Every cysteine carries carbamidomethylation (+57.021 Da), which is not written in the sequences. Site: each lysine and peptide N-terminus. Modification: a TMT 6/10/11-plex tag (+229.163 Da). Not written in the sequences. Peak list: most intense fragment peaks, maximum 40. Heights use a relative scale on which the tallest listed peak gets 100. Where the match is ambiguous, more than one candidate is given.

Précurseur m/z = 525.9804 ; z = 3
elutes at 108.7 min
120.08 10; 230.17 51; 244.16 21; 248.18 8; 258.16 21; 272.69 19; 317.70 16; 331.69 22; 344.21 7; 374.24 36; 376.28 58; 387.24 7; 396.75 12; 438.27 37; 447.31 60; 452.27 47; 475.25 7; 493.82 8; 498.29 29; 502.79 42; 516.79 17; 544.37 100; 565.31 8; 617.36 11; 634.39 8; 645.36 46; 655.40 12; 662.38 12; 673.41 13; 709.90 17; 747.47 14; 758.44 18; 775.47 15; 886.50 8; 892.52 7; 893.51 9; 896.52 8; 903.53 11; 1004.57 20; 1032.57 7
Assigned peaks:
| m/z | ion |
|---|---|
| 376.28 | y1 +K |
| 447.31 | y2 +A |
| 544.37 | y3 +P |
| 272.69 | y3^2 |
| 673.41 | y4 +E |
| 258.16 | b2^2 +RE |
| 662.38 | b3 +F |
| 331.69 | b3^2 |
| 775.47 | b4 +I |
| 903.53 | b5 +Q |
| 452.27 | b5^2 |
| 1032.57 | b6 +E |
| 516.79 | b6^2 |
| 565.31 | b7^2 +P |
| 655.40 | y4-H2O |
| 498.29 | b2-NH3 |
| 645.36 | b3-NH3 |
| 758.44 | b4-NH3 |
| 886.50 | b5-NH3 |
| 634.39 | a3 |
| 747.47 | a4 |
| 1004.57 | a6 |
| 120.08 | immonium F |
| 230.17 | whole tag |
Ranking:
1. REFIQEPAK - confident
Calculated mass: 1574.9186 Da
Explained intensity: 71%
Backbone bonds with an ion: 7 of 8
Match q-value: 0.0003
From protein: Protein arginine N-methyltransferase 5 (PRMT5, O14744)
Location: 52-60
Protein's organism: Homo sapiens
Order not fixed by the main ion series: R1-E2

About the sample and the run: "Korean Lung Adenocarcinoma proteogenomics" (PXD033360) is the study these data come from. Source species: Homo sapiens. Sample conditions: material: lung tissue; clinical group: never-smoker lung adenocarcinoma without EGFR or ALK alteration; extract: tryptic peptides, high-pH reversed-phase fraction, global proteome; fraction: 18. Digested with trypsin. Tandem mass spectra were obtained on Q Exactive by means of HCD fragmentation.